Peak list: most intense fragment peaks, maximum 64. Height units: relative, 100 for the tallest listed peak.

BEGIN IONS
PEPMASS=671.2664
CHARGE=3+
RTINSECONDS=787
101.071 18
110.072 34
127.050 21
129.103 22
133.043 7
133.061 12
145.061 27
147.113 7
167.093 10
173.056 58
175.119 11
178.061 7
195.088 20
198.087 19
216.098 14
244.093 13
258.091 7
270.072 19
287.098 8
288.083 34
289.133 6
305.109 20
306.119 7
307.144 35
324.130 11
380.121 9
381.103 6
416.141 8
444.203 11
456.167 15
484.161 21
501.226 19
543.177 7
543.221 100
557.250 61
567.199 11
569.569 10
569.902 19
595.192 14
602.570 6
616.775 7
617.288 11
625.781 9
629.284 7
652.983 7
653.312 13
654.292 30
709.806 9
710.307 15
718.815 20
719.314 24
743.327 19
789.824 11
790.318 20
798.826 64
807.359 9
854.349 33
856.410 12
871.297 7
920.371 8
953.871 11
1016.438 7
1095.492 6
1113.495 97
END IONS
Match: DGDQC[Carbamidomethyl]EGHPC[Carbamidomethyl]LNQGHC[Carbamidomethyl]K (99%)
PTMs: carbamidomethylation on C5, carbamidomethylation on C10 and carbamidomethylation on C16 | Elemental formula: C77H118N28O30S3 | Calculated monoisotopic mass: 2010.7731 Da | Explained intensity: 70% | Bonds covered: 15 of 16 | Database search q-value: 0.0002 | Measured neutral mass: 2010.777 Da | Order not shown by the fragments: D1-G2
Matched peaks: imm. Q 101.071; imm. H 110.072; y1-H2O 129.103; imm. C(cam) 133.043; a2 145.061; y1 147.113; GH-CO internal 167.093; b2 173.056; GH internal 195.088; DQ-CO internal 216.098; DQ internal 244.093; PC[Carbamidomethyl] internal 258.091; b3-H2O 270.072; b3 288.083; y2-H2O 289.133; EGH-H2O internal 306.119; y2 307.144; EGH internal 324.130; b4 416.141; y3 444.203; C[Carbamidomethyl]EGH internal 484.161; y4 501.226; y9++ 557.250; y10++ 625.781; y5 629.284; y11++ 654.292; y12-H2O++ 709.806; y12-H2O++ 13C 710.307; y12++ 718.815; y12++ 13C 719.314; y6 743.327; y13-H2O++ 789.824; y13-NH3++ 790.318; y13++ 798.826; y14-NH3++ 854.349; y7 856.410; y15++ 920.371; y8 1016.438; y9 1113.495

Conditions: enzyme=trypsin. Acquired on Q Exactive HF-X.